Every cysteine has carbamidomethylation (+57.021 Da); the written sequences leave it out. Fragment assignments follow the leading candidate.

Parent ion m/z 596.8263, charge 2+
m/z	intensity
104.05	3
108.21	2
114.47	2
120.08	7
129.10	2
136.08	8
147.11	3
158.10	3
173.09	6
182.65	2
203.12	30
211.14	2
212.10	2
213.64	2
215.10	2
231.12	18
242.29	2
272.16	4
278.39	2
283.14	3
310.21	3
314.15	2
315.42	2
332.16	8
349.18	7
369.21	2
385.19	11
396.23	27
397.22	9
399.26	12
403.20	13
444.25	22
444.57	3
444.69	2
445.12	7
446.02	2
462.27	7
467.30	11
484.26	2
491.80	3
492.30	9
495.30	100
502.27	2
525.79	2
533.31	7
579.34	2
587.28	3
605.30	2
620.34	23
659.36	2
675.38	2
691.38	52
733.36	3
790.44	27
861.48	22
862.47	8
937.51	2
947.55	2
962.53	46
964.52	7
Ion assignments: y3 +SSR 349.18, y4 +L 462.27, y5 +A 533.31, y6 +S 620.34, y7 +A 691.38, y8 +V 790.44, y9 +A 861.48, y10 +T 962.53, b2 +MV 231.12, b3 +T 332.16, b4 +A 403.20, b5 +V 502.27, b3-H2O 314.15, b4-H2O 385.19, b5-H2O 484.26, a2 203.12, TA internal 173.09, VTA internal 272.16, imm M 104.05
Peptide: MVTAVASALSSR
Estimated probability: 99%
Competing matches: none found
Modifications: none | Monoisotopic mass: 1191.6282 Da | Error: +8.3 ppm | Explained intensity: 50% | Backbone bonds with an ion: 8 of 11 | Protein: Hemoglobin subunit gamma-1 (HBG1, P69891) | Residues: 134-145 | Organism: Homo sapiens | Neutral mass: 1191.638 Da | Stretches of unproven order: M1-V2, S10-R12

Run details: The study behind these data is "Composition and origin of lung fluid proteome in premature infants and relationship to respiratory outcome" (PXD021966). Taxon: Homo sapiens. Sample conditions: material: tracheal aspirate; clinical group: intubated premature infant with lung injury. Protease used: trypsin. Acquired on Q Exactive with HCD.